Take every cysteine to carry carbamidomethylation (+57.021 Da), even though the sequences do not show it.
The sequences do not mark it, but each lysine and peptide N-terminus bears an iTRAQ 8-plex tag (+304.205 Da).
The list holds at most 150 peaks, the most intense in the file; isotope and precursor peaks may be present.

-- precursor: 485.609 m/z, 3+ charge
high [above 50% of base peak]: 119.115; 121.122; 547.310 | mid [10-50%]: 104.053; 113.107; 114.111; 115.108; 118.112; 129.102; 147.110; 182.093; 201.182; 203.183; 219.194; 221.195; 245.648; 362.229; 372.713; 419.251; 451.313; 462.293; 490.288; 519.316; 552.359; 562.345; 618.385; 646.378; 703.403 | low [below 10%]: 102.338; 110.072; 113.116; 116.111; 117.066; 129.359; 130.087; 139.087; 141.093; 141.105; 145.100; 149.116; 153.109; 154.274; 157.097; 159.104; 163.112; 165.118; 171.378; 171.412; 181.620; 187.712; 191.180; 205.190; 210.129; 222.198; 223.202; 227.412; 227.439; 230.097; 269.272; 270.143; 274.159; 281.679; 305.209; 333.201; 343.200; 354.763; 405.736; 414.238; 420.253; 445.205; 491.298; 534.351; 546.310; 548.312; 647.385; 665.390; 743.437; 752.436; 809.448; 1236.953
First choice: GGAGVGS[-18.0106]MTK
Certainty: 0.50
Other contenders: GGAGVGSMT[-18.0106]K (0.15)
Too few site-determining ions to place the modification firmly.
Measured neutral mass: 1453.805 Da
Assignments, assuming the first:
- imm. M, 104.053
- reporter ion, 113.107
- reporter ion, 113.116
- reporter ion, 114.111
- reporter ion, 115.108
- reporter ion, 116.111
- reporter ion, 118.112
- reporter ion, 119.115
- reporter ion, 121.122
- int(GV-CO), 129.102
- int(GV), 157.097
- cleaved tag, 305.209
- y3-H2O++, 333.201
- b1+, 362.229
- b2+, 419.251
- b2+ isotope, 420.253
- y1+, 451.313
- a3+, 462.293
- b3+, 490.288
- a4+, 519.316
- y2-H2O+, 534.351
- b4+, 547.310
- b4+ isotope, 548.312
- y2+, 552.359
- a5+, 618.385
- b5+, 646.378
- b5+ isotope, 647.385
- y3-H2O+, 665.390
- b6+, 703.403
- y4+, 752.436
- y5+, 809.448

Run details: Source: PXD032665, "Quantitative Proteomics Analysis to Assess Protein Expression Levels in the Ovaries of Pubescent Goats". The sample is from Capra hircus. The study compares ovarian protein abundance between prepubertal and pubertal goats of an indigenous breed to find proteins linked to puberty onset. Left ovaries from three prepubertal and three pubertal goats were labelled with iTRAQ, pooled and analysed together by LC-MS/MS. Conditions of this sample: strain: Anhui white goat; material: ovary; itraq mix: prepubertal and pubertal ovaries. Proteins were subjected to digestion with trypsin. Measured on Q Exactive HF.